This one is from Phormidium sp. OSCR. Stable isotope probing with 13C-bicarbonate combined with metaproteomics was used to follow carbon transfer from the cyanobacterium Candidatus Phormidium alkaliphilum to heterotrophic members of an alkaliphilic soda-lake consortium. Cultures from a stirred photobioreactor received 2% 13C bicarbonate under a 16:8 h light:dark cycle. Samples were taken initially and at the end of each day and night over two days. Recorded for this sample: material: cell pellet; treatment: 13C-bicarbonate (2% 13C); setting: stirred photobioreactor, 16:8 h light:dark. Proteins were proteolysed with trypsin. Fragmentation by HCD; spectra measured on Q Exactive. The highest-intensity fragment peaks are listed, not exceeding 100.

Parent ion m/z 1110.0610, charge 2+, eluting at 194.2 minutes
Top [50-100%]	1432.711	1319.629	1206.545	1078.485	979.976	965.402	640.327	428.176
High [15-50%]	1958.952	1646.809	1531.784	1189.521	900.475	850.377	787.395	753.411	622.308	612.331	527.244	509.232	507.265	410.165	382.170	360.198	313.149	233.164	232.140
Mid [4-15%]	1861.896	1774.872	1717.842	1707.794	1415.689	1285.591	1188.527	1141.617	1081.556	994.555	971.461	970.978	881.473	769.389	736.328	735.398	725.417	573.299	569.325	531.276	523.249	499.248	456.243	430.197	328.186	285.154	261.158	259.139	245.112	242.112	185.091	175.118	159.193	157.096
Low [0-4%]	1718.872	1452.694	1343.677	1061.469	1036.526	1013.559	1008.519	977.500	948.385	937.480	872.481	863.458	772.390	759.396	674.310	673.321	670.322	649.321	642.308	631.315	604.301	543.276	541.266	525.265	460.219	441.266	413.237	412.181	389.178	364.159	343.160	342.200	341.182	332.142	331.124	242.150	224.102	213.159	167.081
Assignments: y1 +R at 175.118, y2 +G at 232.140, y3 +Q at 360.198, y4 +F at 507.265, y6 +ND at 736.328, y7 +N at 850.377, y8 +D at 965.402, y9 +L at 1078.485, y10 +Q at 1206.545, y11 +I at 1319.629, y12 +L at 1432.711, y13 +V at 1531.784, y14 +D at 1646.809, y15 +A at 1717.842, y16 +G at 1774.872, y17 +S at 1861.896, y18 +P at 1958.952, y18++ at 979.976, y19++ +I at 1036.526, b2 +FI at 261.158, b6 at 573.299, b8 +DV at 787.395, b9 +L at 900.475, b10 +I at 1013.559, b11 +Q at 1141.617, y8-NH3 at 948.385, y9-NH3 at 1061.469, y10-H2O at 1188.527, y10-NH3 at 1189.521, y12-NH3 at 1415.689, y18-H2O++ at 970.978, y18-NH3++ at 971.461, b7-H2O at 670.322, b8-H2O at 769.389, a2 at 233.164, a8 at 759.396, a9 at 872.481, int PS-CO at 157.096, int PS-H2O at 167.081, int PS at 185.091, int VL at 213.159, int PSG-H2O at 224.102, int PSG at 242.112, int IQ at 242.150, int PSGA at 313.149, int DVL at 328.186, int SGAD at 331.124, int LDN at 343.160, int PSGAD at 428.176, int DVLI at 441.266, int PSGADV at 527.244
Candidate peptides:
  FIPSGADVLIQLDNNDFQGR (99%)
Monoisotopic mass: 2218.1018 Da; Matched intensity: 73%; Bonds covered: 18 of 19; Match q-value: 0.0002; Measured neutral mass: 2218.107 Da